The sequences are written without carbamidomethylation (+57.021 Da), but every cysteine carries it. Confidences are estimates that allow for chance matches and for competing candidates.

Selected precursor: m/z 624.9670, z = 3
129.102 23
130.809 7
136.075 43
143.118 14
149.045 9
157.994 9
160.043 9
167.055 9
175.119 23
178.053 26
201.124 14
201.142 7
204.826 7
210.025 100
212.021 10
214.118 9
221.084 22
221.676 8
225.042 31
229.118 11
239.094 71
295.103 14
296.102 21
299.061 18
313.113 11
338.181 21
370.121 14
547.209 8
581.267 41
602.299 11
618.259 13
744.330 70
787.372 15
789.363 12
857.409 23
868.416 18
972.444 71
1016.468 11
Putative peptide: no reliable match
Observed mass: 1871.879 Da

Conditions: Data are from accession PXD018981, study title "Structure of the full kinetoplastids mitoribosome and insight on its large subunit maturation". Species in the dataset: Leishmania tarentolae and Trypanosoma cruzi cruzi. The spectra were recorded on Q Exactive.